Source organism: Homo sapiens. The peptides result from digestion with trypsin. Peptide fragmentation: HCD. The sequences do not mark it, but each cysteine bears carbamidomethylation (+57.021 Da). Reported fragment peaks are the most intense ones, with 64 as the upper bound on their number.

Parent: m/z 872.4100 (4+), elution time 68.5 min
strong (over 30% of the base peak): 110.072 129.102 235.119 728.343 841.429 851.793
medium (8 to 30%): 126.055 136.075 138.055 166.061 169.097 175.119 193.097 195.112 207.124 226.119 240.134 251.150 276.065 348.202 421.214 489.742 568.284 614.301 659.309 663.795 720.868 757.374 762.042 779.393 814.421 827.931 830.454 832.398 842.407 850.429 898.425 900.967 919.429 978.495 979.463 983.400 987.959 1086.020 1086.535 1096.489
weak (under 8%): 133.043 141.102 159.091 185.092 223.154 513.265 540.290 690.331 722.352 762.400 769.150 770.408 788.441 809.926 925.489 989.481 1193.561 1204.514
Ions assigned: 175.12: y1, 614.30: y6, 728.34: y7, 841.43: y8, 421.21: y8 2+, 978.50: y9, 489.74: y9 2+, 1193.56: y11, 690.33: y12 2+, 919.43: y16 2+, 987.96: y17 2+, 1086.02: y19 2+, 762.04: y20 3+, 568.28: b5, 979.46: y17-NH3 2+, 193.10: a2, 540.29: a5, 207.12: int. PH-CO, 223.15: int. HL-CO, 235.12: int. PH, 251.15: int. HL, 276.07: int. CD, 348.20: int. PHL, 110.07: H immonium, 133.04: C(cam) immonium, 136.08: Y immonium, 159.09: W immonium
Proposed peptides:
1) GYPHLCSICDLPVHSNKEWSQHINGASHSR (90%)
Modified residues: only the fixed ones
Monoisotopic mass: 3485.6106 Da
Error: +0.1 ppm
Explained intensity: 55%
Bonds covered: 12 of 29
Protein: Matrin-3 (MATR3, P43243)
Location: 288-317
Protein's organism: Homo sapiens
Observed mass: 3485.611 Da
Order not shown by the fragments: G1-L5, C6-D10, P12-V13, S15-E18, S20-Q21, G25-S29